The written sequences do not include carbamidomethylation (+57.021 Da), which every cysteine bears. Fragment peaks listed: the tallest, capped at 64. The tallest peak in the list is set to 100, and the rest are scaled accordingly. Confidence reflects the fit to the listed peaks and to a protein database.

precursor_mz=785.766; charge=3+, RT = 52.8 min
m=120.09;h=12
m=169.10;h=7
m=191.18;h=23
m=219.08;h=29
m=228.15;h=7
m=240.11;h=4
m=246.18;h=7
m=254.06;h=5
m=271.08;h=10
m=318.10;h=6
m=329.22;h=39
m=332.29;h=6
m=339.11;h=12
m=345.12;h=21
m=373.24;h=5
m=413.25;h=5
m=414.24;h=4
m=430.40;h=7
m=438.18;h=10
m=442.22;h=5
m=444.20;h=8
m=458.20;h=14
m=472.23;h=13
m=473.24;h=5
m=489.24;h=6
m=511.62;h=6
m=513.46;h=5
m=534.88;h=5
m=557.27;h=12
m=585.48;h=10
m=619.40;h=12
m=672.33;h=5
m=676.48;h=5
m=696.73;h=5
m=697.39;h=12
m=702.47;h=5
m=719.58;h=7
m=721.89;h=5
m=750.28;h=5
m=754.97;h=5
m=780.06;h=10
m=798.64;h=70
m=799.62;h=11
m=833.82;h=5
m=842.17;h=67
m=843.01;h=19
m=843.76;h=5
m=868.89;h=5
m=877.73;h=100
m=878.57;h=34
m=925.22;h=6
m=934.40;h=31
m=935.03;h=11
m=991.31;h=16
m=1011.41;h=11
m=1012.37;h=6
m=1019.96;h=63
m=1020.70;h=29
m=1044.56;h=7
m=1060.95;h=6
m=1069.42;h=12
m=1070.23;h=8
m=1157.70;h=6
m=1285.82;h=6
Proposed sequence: AFVGNLASPGRPAGGSTITQQVVK, 99%
Backbone bonds with an ion: 11 of 23
Measured neutral mass: 2354.276 Da
Peak annotations: 246.18 = y2 | 345.12 = y3 | 702.47 = y6 | 1285.82 = y13 | 798.64 = y16++ | 842.17 = y17++ | 877.73 = y18++ | 934.40 = y19++ | 991.31 = y20++ | 1019.96 = y21++ | 1069.42 = y22++ | 219.08 = b2 | 318.10 = b3 | 489.24 = b5 | 228.15 = y2-H2O | 472.23 = b5-NH3 | 191.18 = a2 | 585.48 = y18+++ or b6-NH3 | 780.06 = p-H2O+++ | 120.09 = imm F

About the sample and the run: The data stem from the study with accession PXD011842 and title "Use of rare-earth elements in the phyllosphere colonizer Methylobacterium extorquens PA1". Taxonomy: Methylorubrum extorquens PA1. Protein cleavage by trypsin. Instrument = Orbitrap Fusion; fragmentation = HCD. Expect fragment mass errors of up to 0.5 m/z.